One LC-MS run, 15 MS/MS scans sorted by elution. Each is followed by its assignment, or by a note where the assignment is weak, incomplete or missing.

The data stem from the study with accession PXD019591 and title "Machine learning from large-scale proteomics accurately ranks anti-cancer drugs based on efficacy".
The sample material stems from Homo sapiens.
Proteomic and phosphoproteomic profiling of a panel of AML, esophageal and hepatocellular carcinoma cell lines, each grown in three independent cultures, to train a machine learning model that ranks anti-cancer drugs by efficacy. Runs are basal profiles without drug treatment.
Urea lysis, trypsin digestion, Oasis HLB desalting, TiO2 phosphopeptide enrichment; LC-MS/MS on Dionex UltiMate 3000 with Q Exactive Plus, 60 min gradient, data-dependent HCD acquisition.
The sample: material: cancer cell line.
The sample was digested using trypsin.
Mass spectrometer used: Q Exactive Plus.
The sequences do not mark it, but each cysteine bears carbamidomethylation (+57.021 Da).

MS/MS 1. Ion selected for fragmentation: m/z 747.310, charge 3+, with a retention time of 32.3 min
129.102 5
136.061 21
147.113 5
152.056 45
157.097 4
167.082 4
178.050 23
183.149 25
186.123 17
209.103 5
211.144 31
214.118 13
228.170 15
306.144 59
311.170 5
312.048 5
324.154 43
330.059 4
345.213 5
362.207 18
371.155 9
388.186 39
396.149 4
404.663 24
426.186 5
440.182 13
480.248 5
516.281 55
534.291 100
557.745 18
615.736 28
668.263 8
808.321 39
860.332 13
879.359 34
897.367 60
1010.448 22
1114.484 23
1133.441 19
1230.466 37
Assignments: y1 +K = 147.113, y3 +PT = 345.213, y7 = 860.332, y11 = 1230.466, y11²⁺ = 615.736, b2 +AH = 209.103, b6 = 668.263, b9 +GTA = 897.367, b10 +L = 1010.448, y1-H2O = 129.102, b8-H2O = 808.321, b8-H2O²⁺ = 404.663, b9-H2O = 879.359, b9-H2O²⁺ = 440.182, PSAD internal = 371.155
Sequence: AHSENEGTALPSADSCTS[Phospho]PTK [0.65]; or AHSENEGTALPSADS[Phospho]CTSPTK [0.15]; or AHSENEGTALPSADSCT[Phospho]SPTK [0.10]
Positional isomers that this scan does not fully resolve.

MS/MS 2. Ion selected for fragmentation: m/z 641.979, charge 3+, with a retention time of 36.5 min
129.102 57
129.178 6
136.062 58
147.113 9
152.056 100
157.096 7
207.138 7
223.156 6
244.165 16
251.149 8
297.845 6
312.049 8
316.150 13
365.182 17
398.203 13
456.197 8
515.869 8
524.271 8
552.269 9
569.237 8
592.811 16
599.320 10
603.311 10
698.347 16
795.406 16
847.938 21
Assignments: y1 +K = 147.113, y2 +P = 244.165, y5 +ASS[Phospho] = 569.237, y9²⁺ = 456.197, b3 +ISD = 316.150, b5 +VH = 552.269, b11²⁺ = 599.320, y1-H2O = 129.102, y3-H3PO4²⁺ = 157.096
Sequence: ISDVHFSVKPSASASS[Phospho]PK [0.45]; or ISDVHFSVKPS[Phospho]ASASSPK [0.15]; or ISDVHFSVKPSASAS[Phospho]SPK [0.15]; or ISDVHFSVKPSAS[Phospho]ASSPK [0.10]; or none of these [0.15]
Positional isomers that this scan does not fully resolve.

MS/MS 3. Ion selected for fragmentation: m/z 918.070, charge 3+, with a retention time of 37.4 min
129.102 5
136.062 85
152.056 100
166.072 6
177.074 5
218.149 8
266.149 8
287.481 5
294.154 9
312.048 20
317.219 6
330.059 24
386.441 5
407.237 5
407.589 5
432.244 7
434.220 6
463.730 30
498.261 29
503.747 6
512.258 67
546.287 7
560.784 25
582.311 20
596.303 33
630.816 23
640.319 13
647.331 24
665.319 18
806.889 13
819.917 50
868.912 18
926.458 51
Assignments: y2 +AK = 218.149, y3 +V = 317.219, y4 +D = 432.244, y5 +N = 546.287, y6 +T = 647.331, b3 +GVH = 294.154, b4 +I = 407.237, b10-H3PO4 = 926.458, b10-H3PO4²⁺ = 463.730, b11-H3PO4²⁺ = 512.258, b12-H3PO4²⁺ = 560.784, b13-H3PO4²⁺ = 596.303, a2 = 129.102, PPA internal = 266.149
Sequence: GVHIHQAGGS[Phospho]PPASS[Phospho]TSSSSLTNDVAK [0.30]; or GVHIHQAGGS[Phospho]PPAS[Phospho]STSSSSLTNDVAK [0.10]; or GVHIHQAGGS[Phospho]PPASSTSS[Phospho]SSLTNDVAK [0.10]; or GVHIHQAGGS[Phospho]PPASSTSSSS[Phospho]LTNDVAK [0.10]; or none of these [0.40]
Positional isomers that this scan does not fully resolve.

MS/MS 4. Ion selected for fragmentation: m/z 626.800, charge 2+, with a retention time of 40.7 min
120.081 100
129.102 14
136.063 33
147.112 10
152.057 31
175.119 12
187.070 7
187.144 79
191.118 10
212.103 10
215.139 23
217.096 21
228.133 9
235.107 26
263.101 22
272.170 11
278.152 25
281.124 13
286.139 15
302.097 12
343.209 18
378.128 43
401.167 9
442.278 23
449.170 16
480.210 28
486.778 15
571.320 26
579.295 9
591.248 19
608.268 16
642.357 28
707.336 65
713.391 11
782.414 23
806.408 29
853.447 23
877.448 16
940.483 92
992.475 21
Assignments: y1 +R = 175.119, y2 +P = 272.170, y3 +A = 343.209, y4 +V = 442.278, y5 +E = 571.320, y6 +A = 642.357, y7 +A = 713.391, b2 +TL = 215.139, y8-H3PO4 = 782.414, y9-H3PO4 = 853.447, y10-H3PO4 = 940.483, a2 = 187.144
Sequence: TLSAS[Phospho]AAEVAPR [0.98]

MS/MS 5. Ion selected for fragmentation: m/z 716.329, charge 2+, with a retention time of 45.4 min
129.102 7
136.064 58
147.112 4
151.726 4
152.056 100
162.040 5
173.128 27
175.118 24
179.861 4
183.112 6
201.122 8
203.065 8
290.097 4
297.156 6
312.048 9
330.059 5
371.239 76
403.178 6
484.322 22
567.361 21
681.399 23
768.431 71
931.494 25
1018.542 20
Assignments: y1 +R = 175.118, y3 +PV = 371.239, y4 +L = 484.322, b2 +LS = 201.122, b4 +DS = 403.178, y5-H3PO4 = 567.361, y6-H3PO4 = 681.399, y7-H3PO4 = 768.431, y8-H3PO4 = 931.494, b2-H2O = 183.112, a2 = 173.128, SD internal = 203.065, SDS internal = 290.097
Sequence: LSDSYSNT[Phospho]LPVR [0.98]

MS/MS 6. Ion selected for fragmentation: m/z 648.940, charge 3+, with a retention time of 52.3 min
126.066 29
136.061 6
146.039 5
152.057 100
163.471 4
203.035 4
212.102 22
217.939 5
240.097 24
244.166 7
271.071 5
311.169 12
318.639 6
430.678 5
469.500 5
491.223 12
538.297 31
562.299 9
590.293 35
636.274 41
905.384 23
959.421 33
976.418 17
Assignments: y2 +PK = 244.166, y5 +PQS[Phospho] = 636.274, y5²⁺ = 318.639, b4 = 491.223, b5 +V = 590.293, y5-H3PO4 = 538.297, b8-H2O = 905.384, b9-H2O = 976.418, a5 = 562.299
Sequence: [Gln->pyro-Glu]-QLEHVMDSAAEDPQS[Phospho]PK [0.90]

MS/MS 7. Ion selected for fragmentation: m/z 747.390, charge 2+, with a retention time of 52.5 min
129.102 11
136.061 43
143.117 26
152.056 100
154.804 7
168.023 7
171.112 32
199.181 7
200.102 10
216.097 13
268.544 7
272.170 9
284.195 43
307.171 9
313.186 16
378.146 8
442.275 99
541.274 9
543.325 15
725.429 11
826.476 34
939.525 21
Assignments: y4 = 442.275, y5 +T = 543.325, b2 +AV = 171.112, b3 +L = 284.195, y7-H3PO4 = 725.429, y8-H3PO4 = 826.476, a2 = 143.117, SQ internal = 216.097
Sequence: AVLASQTS[Phospho]LTPLGR [0.75]; or AVLASQT[Phospho]SLTPLGR [0.10]; or none of these [0.15]
Positional isomers that this scan does not fully resolve.

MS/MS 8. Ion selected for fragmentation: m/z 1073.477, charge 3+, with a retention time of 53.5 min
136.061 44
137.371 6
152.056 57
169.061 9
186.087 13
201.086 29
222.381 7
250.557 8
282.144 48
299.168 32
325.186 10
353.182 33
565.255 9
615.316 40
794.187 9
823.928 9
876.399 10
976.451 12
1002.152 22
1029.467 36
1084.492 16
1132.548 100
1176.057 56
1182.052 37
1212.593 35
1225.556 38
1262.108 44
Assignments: y5 = 615.316, b2 +QG = 186.087, b3 +L = 299.168, y21-H3PO4²⁺ = 1182.052, y22-H3PO4²⁺ = 1225.556, b2-NH3 = 169.061, b3-NH3 = 282.144, b4-NH3 = 353.182
Sequence: QGLAETASPVAVSLRSDGS[Phospho]ENLCT[Phospho]PQQSR [0.10]; or QGLAETASPVAVSLRS[Phospho]DGSENLCT[Phospho]PQQSR [0.10]; or QGLAETASPVAVS[Phospho]LRSDGSENLCT[Phospho]PQQSR [0.05]; or QGLAETASPVAVSLRS[Phospho]DGS[Phospho]ENLCTPQQSR [0.05]; or none of these [0.70]
Positional isomers that this scan does not fully resolve.

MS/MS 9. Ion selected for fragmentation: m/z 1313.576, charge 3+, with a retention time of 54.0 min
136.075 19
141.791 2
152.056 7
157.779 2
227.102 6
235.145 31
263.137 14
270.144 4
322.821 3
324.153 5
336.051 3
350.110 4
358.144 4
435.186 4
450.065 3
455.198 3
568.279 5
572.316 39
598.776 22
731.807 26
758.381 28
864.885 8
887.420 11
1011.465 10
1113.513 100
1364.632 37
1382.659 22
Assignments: y5 = 572.316, y7 +GE = 758.381, y8 +E = 887.420, y10 +PE = 1113.513, y13²⁺ +PAT[Phospho] = 731.807, b2 +YV = 263.137, y11-H3PO4²⁺ = 598.776, y13-H3PO4 = 1364.632, b5-H2O = 568.279, a2 = 235.145, EP internal = 227.102, PAT internal = 270.144, EPP internal = 324.153, PAT[Phospho] internal = 350.110, Imm-Y = 136.075
Sequence: YVEPPEM[Oxidation]IGPMRPEQFSDEVEPAT[Phospho]PEEGEPATQR [0.30]; or YVEPPEMIGPM[Oxidation]RPEQFSDEVEPAT[Phospho]PEEGEPATQR [0.25]; or none of these [0.45]
Positional isomers that this scan does not fully resolve.

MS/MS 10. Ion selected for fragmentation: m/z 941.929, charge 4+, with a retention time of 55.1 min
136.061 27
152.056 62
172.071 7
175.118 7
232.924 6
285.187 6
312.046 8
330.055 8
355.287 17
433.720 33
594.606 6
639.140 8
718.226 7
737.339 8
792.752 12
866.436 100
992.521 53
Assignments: y1 +R = 175.118, y7 = 866.436, y7²⁺ = 433.720, y17²⁺ = 992.521, GN internal = 172.071
Sequence: ITS[Phospho]VSTGNLCTEEQT[Phospho]PPPRPEAYPIPTQTYTR [0.10]; or ITSVS[Phospho]TGNLCTEEQT[Phospho]PPPRPEAYPIPTQTYTR [0.10]; or IT[Phospho]SVSTGNLCTEEQT[Phospho]PPPRPEAYPIPTQTYTR [0.05]; or none of these [0.75]
Positional isomers that this scan does not fully resolve.

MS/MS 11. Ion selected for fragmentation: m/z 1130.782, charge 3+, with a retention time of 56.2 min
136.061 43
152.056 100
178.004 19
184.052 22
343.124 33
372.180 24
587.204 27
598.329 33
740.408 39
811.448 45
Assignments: y5 = 598.329, y7 +AA = 740.408, y8 +A = 811.448, b4-H3PO4 = 343.124, b6-H3PO4 = 587.204
Sequence: DGS[Phospho]TEDTASSLCGEEDTEDEELEAAASHLNK [0.20]; or DGSTEDTASS[Phospho]LCGEEDTEDEELEAAASHLNK [0.10]; or DGST[Phospho]EDTASSLCGEEDTEDEELEAAASHLNK [0.10]; or DGSTEDTAS[Phospho]SLCGEEDTEDEELEAAASHLNK [0.10]; or none of these [0.50]
Positional isomers that this scan does not fully resolve.

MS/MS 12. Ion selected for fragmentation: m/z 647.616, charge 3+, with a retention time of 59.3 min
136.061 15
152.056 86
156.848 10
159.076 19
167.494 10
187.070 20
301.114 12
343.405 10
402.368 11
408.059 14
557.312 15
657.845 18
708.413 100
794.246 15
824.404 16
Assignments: y6 = 708.413, b2 +DA = 187.070, b3 +N = 301.114, a2 = 159.076
Sequence: DANIMS[Phospho]PGS[Phospho]SLPSLHVR [0.25]; or DANIMS[Phospho]PGSS[Phospho]LPSLHVR [0.25]; or DANIMSPGS[Phospho]S[Phospho]LPSLHVR [0.05]; or none of these [0.45]
Positional isomers that this scan does not fully resolve.

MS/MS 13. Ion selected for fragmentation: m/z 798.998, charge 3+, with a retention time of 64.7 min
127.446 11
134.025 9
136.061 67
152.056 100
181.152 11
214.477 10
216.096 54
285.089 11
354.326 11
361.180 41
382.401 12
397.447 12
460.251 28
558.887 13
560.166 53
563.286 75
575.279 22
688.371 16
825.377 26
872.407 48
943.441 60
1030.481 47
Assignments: y3 +ADR = 361.180, y4 +V = 460.251, y5 +D = 575.279, y6 +L = 688.371, b2 +SQ = 216.096, y8-H3PO4 = 872.407, y9-H3PO4 = 943.441, y10-H3PO4 = 1030.481
Sequence: SQSSSLLDM[Oxidation]GNMSAS[Phospho]DLDVADR [0.90]

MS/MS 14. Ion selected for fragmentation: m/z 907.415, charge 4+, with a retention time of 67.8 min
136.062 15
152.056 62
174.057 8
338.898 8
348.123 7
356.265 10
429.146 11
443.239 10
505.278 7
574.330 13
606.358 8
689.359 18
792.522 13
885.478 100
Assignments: y6 = 574.330, y7 +D = 689.359, y9 +PV = 885.478, y9²⁺ = 443.239, b1 +[Acetyl]-M = 174.057, b4-H2O = 429.146, a3 = 348.123
Sequence: [Acetyl]-MDSAGQDINLNS[Phospho]PNKGLLSDSM[Oxidation]TDVPVDTGVAAR [0.25]; or [Acetyl]-MDS[Phospho]AGQDINLNSPNKGLLSDSM[Oxidation]TDVPVDTGVAAR [0.10]; or [Acetyl]-MDSAGQDINLNSPNKGLLSDS[Phospho]M[Oxidation]TDVPVDTGVAAR [0.05]; or [Acetyl]-MDSAGQDINLNSPNKGLLS[Phospho]DSM[Oxidation]TDVPVDTGVAAR [0.05]; or none of these [0.55]
Positional isomers that this scan does not fully resolve.

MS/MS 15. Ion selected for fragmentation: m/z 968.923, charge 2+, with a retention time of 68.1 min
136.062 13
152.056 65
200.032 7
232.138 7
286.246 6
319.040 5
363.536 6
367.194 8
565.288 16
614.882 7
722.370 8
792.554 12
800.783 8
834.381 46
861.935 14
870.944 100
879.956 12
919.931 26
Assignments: y2 +GR = 232.138, y4 +FW = 565.288, y7 +PGD = 834.381, b4-H3PO4 = 367.194, p-H3PO4²⁺ = 919.931
Sequence: T[Phospho]PVSPVKFS[Phospho]PGDFWGR [0.55]; or TPVS[Phospho]PVKFS[Phospho]PGDFWGR [0.30]; or none of these [0.15]
Positional isomers that this scan does not fully resolve.